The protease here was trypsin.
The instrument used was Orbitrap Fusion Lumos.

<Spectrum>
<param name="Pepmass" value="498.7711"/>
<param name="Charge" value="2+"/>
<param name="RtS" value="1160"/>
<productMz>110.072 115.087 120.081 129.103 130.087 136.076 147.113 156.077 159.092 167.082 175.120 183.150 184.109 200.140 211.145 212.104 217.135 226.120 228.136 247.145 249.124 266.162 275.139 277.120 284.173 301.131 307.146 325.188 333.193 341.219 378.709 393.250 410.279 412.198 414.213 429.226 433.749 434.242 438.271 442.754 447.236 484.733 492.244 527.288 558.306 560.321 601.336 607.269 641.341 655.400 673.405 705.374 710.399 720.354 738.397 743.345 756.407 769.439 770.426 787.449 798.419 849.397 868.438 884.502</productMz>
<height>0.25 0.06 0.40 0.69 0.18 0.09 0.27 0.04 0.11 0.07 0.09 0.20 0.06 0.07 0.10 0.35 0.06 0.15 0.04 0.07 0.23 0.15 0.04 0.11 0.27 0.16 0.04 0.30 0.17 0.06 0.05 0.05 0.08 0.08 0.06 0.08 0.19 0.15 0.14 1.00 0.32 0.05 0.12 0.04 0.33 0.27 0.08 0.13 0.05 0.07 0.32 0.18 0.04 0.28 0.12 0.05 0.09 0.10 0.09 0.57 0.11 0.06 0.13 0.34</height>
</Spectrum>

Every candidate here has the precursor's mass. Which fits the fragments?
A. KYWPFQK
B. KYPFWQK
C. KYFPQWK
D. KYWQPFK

Answer: C
Series b and y, matched ions: 3 for A, 3 for B, 5 for C and 3 for D.

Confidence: very high
Matched peaks: {"y1": 147.113, "y2": 333.193, "y4": 558.306, "y5": 705.374, "y6": 868.438, "y1-H2O": 129.103, "y1-NH3": 130.087, "b2-NH3": 275.139, "imm. F": 120.081, "imm. Y": 136.076, "imm. W": 159.092}